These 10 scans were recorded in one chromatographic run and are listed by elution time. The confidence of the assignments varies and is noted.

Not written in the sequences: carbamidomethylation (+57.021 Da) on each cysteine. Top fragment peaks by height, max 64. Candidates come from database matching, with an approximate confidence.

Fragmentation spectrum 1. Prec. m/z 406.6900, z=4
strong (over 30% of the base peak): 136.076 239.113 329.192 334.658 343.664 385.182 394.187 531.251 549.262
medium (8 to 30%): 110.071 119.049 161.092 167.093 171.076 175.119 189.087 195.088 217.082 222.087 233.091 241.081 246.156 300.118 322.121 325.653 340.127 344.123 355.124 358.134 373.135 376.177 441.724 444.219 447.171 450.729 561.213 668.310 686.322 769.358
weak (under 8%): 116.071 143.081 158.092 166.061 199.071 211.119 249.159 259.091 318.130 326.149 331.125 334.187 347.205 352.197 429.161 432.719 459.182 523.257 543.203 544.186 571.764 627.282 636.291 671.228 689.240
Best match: TSEENYLTHSDTAR
Match confidence: 0.90
Close rivals: n/a
Theoretical neutral mass: 1622.7172 Da; Measured neutral mass: 1622.731 Da
Labelled peaks:
imm. H	110.071
imm. Y	136.076
y_1-NH3	158.092
a_2	161.092
b_2-H2O	171.076
y_1	175.119
b_2	189.087
int(SE-H2O)	199.071
int(TH-CO)	211.119
int(SE)	217.082
int(TH)	239.113
int(EE-H2O)	241.081
y_2	246.156
int(EE)	259.091
b_3-H2O	300.118
b_3	318.130
y_3-H2O	329.192
int(LTH-H2O)	334.187
y_6-H2O(2+)	334.658
int(HSD)	340.127
y_6(2+)	343.664
y_3	347.205
int(LTH)	352.197
int(EEN-H2O)	355.124
int(EEN)	373.135
y_7-H2O(2+)	385.182
y_7(2+)	394.187
b_4-H2O	429.161
y_8-H2O(2+)	441.724
y_4-H2O	444.219
b_4	447.171
y_8(2+)	450.729
y_9-H2O(2+)	523.257
y_5-H2O	531.251
b_5-H2O	543.203
b_5-NH3	544.186
y_5	549.262
b_5	561.213
y_6-H2O	668.310
y_6	686.322
y_7-H2O	769.358

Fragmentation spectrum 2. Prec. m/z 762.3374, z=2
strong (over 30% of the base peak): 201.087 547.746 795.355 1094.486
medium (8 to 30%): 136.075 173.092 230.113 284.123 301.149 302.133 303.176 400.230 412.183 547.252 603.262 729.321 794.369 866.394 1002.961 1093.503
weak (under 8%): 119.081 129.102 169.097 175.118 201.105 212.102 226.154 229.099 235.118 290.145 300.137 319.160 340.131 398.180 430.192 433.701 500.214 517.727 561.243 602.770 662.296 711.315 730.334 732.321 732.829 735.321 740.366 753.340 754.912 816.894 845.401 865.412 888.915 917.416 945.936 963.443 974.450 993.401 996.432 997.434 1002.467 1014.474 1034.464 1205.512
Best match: AETQPMAPHCPAGR with an M+1 precursor
Match confidence: 0.50
Close rivals: AETQPMAPHCPAGR(cit) [0.35]
Measured neutral mass: 1522.660 Da (M+1 peak)
Labelled peaks for the first candidate:
a_2	173.092
y_1	175.118
b_2	201.087
b_3-H2O	284.123
int(PMA)	300.137
b_3	302.133
y_3	303.176
y_4	400.230
b_4-H2O	412.183
b_4	430.192
y_10(2+)	547.252
y_11-NH3(2+)	602.770
b_7-H2O	711.315
b_7	729.321
precursor-NH3(2+)	753.340
y_7	794.369
y_8	865.412
b_9	963.443
y_10	1093.503

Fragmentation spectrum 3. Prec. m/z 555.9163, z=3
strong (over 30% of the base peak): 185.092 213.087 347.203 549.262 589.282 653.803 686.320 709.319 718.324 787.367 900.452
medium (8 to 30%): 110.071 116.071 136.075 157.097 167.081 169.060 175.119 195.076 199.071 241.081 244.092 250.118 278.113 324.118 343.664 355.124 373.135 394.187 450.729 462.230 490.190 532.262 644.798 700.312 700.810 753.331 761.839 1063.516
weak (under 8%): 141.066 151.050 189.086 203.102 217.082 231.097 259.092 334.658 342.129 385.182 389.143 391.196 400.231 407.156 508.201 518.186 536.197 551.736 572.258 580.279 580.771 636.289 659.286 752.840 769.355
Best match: (ac)-TSEENYLTHSDTAR
Match confidence: 0.99
Close rivals: n/a
Theoretical neutral mass: 1664.7278 Da; Measured neutral mass: 1664.727 Da
Labelled peaks:
imm. H	110.071
a_1	116.071
imm. Y	136.075
y_1	175.119
int(SE-CO)	189.086
int(SE-H2O)	199.071
a_2	203.102
b_2-H2O	213.087
int(SE)	217.082
b_2	231.097
int(EE-H2O)	241.081
int(EN)	244.092
int(NY-CO)	250.118
int(EE)	259.092
int(NY)	278.113
y_6-H2O(2+)	334.658
b_3-H2O	342.129
y_6(2+)	343.664
y_3	347.203
int(EEN-H2O)	355.124
int(EEN)	373.135
y_7-H2O(2+)	385.182
int(ENY-H2O)	389.143
int(NYL)	391.196
y_7(2+)	394.187
int(ENY)	407.156
y_8(2+)	450.729
y_4	462.230
y_9(2+)	532.262
int(EENY)	536.197
y_5	549.262
y_10-H2O(2+)	580.279
y_10-NH3(2+)	580.771
y_10(2+)	589.282
y_11-H2O(2+)	644.798
y_11(2+)	653.803
y_6	686.320
y_12-H2O(2+)	709.319
y_12(2+)	718.324
y_13-H2O(2+)	752.840
y_13-NH3(2+)	753.331
y_13(2+)	761.839
y_7-H2O	769.355
y_7	787.367
y_8	900.452
y_9	1063.516

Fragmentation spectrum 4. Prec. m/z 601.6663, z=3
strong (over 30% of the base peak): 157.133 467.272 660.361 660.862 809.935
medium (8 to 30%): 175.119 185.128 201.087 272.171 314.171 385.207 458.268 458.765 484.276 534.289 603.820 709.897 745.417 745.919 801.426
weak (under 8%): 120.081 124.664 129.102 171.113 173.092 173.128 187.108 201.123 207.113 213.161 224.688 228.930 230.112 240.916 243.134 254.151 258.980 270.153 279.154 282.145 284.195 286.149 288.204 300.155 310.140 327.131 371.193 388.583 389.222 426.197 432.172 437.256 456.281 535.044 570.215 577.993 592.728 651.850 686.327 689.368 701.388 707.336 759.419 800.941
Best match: AIEAVLSADPRSVYRR
Match confidence: 0.90
Close rivals: n/a
Theoretical neutral mass: 1801.9799 Da; Measured neutral mass: 1801.977 Da
Labelled peaks:
a_2	157.133
int(AV)	171.113
int(EA-CO)	173.092
int(LS-CO)	173.128
y_1	175.119
b_2	185.128
int(SV)	187.108
int(EA)	201.087
int(LS)	201.123
int(VL)	213.161
int(IE)	243.134
int(EAV-H2O)	282.145
int(AVL)	284.195
int(EAV)	300.155
b_3	314.171
b_4	385.207
a_5	456.281
y_7-H2O(2+)	458.268
y_7(2+)	467.272
b_5	484.276
y_10(2+)	603.820
y_11-NH3(2+)	651.850
y_11(2+)	660.361
y_11(2+) 13C	660.862
y_12-NH3(2+)	701.388
y_12(2+)	709.897
y_13(2+)	745.417
y_13(2+) 13C	745.919
int(PRSVYR)	759.419
y_14-NH3(2+)	801.426
y_14(2+)	809.935

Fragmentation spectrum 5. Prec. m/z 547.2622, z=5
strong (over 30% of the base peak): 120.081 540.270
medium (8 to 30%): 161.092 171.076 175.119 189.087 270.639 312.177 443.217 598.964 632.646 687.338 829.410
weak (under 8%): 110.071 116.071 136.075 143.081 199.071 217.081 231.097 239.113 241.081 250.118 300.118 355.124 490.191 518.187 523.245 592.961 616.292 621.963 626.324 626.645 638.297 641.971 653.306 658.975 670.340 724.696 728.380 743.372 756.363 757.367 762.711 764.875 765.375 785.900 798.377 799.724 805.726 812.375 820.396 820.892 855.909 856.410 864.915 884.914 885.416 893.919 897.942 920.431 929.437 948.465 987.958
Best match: TSEENYLTHSDTARIQQAFPMHR
Match confidence: 0.99
Close rivals: n/a
Theoretical neutral mass: 2731.2773 Da; Measured neutral mass: 2731.275 Da
Labelled peaks:
imm. H	110.071
imm. F	120.081
imm. Y	136.075
a_2	161.092
b_2-H2O	171.076
y_1	175.119
b_2	189.087
int(SE-H2O)	199.071
int(SE)	217.081
int(TH)	239.113
y_4(2+)	270.639
b_3-H2O	300.118
y_2	312.177
y_3	443.217
y_4-NH3	523.245
y_4	540.270
y_15(3+)	598.964
b_16(3+)	616.292
y_16(3+)	632.646
b_17(3+)	658.975
y_17(3+)	670.340
y_5	687.338
y_18(3+)	724.696
y_12(2+)	728.380
y_19(3+)	762.711
y_13(2+)	785.900
y_20(3+)	805.726
y_14-NH3(2+)	820.892
y_14(2+)	829.410
y_15(2+)	897.942
y_16(2+)	948.465
b_17(2+)	987.958

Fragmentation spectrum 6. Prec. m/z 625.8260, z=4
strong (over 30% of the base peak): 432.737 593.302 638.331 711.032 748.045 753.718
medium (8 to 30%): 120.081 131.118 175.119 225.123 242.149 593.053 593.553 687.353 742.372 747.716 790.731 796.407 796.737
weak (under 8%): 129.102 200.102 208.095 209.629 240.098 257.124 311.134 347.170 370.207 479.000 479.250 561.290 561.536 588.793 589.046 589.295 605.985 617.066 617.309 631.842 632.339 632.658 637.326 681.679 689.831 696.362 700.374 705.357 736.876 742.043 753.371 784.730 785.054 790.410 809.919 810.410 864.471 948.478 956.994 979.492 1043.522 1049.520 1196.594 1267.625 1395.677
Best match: IQQAFPMHREIAVDFGLESRR
Match confidence: 0.99
Close rivals: n/a
Theoretical neutral mass: 2499.2805 Da; Measured neutral mass: 2499.275 Da
Labelled peaks:
imm. F	120.081
y_1	175.119
int(QA)	200.102
y_3(2+)	209.629
b_2-NH3	225.123
b_2	242.149
int(QQ)	257.124
int(QAF)	347.170
b_3	370.207
y_7(2+)	432.737
y_15(3+)	605.985
y_11(2+)	631.842
y_11(2+) 13C	632.339
y_16(3+)	638.331
y_17(3+)	687.353
y_12(2+)	696.362
y_6-NH3	700.374
y_18(3+)	711.032
y_19(3+)	753.718
y_20(3+)	796.407
y_20(3+) 13C	796.737
y_7	864.471
y_16-NH3(2+)	948.478
y_16(2+)	956.994
y_8	979.492

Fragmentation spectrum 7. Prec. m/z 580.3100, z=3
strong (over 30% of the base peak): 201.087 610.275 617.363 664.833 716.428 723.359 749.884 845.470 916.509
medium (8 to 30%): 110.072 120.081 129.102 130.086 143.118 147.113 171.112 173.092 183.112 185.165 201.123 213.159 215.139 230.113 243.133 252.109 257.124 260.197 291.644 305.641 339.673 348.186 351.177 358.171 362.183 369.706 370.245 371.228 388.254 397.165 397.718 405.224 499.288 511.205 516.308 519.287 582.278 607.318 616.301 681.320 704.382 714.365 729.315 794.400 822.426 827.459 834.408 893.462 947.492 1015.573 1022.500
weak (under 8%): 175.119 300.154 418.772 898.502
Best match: MQHNVLVAEVTQQLK with an M+1 precursor
Match confidence: 0.90
Close rivals: n/a
Theoretical neutral mass: 1736.9243 Da; Measured neutral mass: 1737.908 Da (M+1 peak)
Labelled peaks:
imm. H	110.072
y_1-H2O	129.102
y_1-NH3	130.086
int(VA-CO)	143.118
y_1	147.113
int(VA)	171.112
int(AE-CO)	173.092
int(VT-H2O)	183.112
int(VL-CO)	185.165
int(AE)	201.087
int(VT)	201.123
int(VL)	213.159
int(TQ)	230.113
int(HN)	252.109
int(QQ)	257.124
y_2	260.197
int(VAE)	300.154
b_5(2+)	305.641
int(HNV)	351.177
int(TQQ)	358.171
b_6(2+)	362.183
y_3-H2O	370.245
y_3-NH3	371.228
y_3	388.254
b_3	397.165
y_4-NH3	499.288
b_4	511.205
y_4	516.308
a_5	582.278
b_5	610.275
y_5	617.363
y_6	716.428
b_6	723.359
b_7	822.426
y_7-H2O	827.459
y_7	845.470
b_8	893.462
y_8-H2O	898.502
y_8	916.509
y_9	1015.573
b_9	1022.500

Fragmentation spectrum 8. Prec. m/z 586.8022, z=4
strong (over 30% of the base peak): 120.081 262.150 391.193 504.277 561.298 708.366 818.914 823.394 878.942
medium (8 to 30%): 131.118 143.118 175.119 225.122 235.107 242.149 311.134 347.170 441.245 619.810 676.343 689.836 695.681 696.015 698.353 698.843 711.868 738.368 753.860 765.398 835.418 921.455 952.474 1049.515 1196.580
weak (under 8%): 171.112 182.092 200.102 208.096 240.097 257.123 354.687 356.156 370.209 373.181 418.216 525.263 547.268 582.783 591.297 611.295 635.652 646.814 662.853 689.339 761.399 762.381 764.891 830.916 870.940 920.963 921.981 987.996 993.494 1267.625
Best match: IQQAFPMHREIAVDFGLESR
Match confidence: 0.99
Close rivals: n/a
Theoretical neutral mass: 2343.1794 Da; Measured neutral mass: 2343.180 Da
Labelled peaks:
imm. F	120.081
int(AV-CO)	143.118
int(AV)	171.112
y_1	175.119
int(QA)	200.102
b_2-NH3	225.122
b_2	242.149
int(QQ)	257.123
y_2	262.150
int(QAF)	347.170
y_6(2+)	354.687
b_3	370.209
y_3-H2O	373.181
y_3	391.193
b_4	441.245
y_4	504.277
y_5	561.298
b_10-NH3(2+)	611.295
b_10(2+)	619.810
b_11(2+)	676.343
y_6	708.366
b_12(2+)	711.868
b_13(2+)	761.399
y_13(2+)	764.891
b_14(2+)	818.914
y_7	823.394
y_15(2+)	878.942
b_16(2+)	920.963
y_16(2+)	952.474
y_17(2+)	987.996
y_9	993.494

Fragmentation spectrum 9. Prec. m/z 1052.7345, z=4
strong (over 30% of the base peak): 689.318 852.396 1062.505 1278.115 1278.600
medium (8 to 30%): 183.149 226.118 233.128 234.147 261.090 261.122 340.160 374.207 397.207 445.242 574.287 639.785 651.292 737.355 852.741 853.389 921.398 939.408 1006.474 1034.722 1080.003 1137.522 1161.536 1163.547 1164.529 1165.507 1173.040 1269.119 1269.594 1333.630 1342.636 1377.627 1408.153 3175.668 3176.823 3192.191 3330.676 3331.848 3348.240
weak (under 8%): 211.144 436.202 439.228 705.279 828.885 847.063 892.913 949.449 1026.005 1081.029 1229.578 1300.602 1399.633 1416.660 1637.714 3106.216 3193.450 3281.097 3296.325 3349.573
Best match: PYIAEYDSPQNVM(ox)EPLADFNLQNNQHTPNTVSQSDSK
Match confidence: 0.99
Close rivals: n/a
Theoretical neutral mass: 4206.9076 Da; Measured neutral mass: 4206.909 Da
Labelled peaks:
int(PL-CO)	183.149
int(PL)	211.144
int(PQ)	226.118
a_2	233.128
y_2	234.147
b_2	261.122
int(PQN)	340.160
b_3	374.207
int(PLAD)	397.207
y_4	436.202
int(PQNV)	439.228
b_4	445.242
b_5	574.287
y_6	651.292
b_6	737.355
y_15(2+)	828.885
y_23(3+)	852.396
y_16(2+)	892.913
b_8-H2O	921.398
b_8	939.408
y_17(2+)	949.449
y_18(2+)	1006.474
y_10	1062.505
y_19(2+)	1080.003
y_20(2+)	1137.522
y_11	1163.547
b_10	1164.529
y_21(2+)	1173.040
y_22(2+)	1229.578
y_23-H2O(2+)	1269.119
y_23-NH3(2+)	1269.594
y_23(2+)	1278.115
y_12	1300.602
y_24-H2O(2+)	1333.630
y_24(2+)	1342.636
b_12	1377.627

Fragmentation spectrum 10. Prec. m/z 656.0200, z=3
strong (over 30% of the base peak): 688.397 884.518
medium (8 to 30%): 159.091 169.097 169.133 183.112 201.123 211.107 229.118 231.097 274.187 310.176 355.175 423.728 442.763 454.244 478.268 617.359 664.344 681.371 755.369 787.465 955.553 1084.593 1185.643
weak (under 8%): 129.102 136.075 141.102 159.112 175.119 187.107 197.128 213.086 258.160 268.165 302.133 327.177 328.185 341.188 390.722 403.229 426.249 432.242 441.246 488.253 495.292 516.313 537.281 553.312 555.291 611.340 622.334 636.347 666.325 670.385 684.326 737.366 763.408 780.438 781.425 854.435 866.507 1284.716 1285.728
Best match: (ac)-SVVPAWVTEAPVATLEVR
Match confidence: 0.90
Close rivals: n/a
Theoretical neutral mass: 1965.0571 Da; Measured neutral mass: 1965.038 Da
Labelled peaks:
int(PA-CO)	141.102
imm. W	159.091
int(PA)	169.097
int(VP-CO)	169.133
y_1	175.119
int(VP)	197.128
a_2	201.123
b_2-H2O	211.107
int(TE-H2O)	213.086
b_2	229.118
int(TE)	231.097
int(VPA)	268.165
y_2	274.187
int(TEA)	302.133
b_3-H2O	310.176
b_3	328.185
int(PAW)	355.175
y_3	403.229
y_8(2+)	442.763
int(VPAW)	454.244
b_5-H2O	478.268
y_4	516.313
int(PAWVT)	555.291
int(PVATLE)	611.340
y_5	617.359
b_6-H2O	664.344
y_6-H2O	670.385
y_6	688.397
b_7-H2O	763.408
b_7	781.425
y_7	787.465
y_8-H2O	866.507
y_8	884.518
y_9	955.553
y_10	1084.593
y_11	1185.643
y_12	1284.716
y_12 13C	1285.728

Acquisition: Sample organism: Homo sapiens. Peptides were generated by digestion with trypsin. Fragment ions were generated by HCD.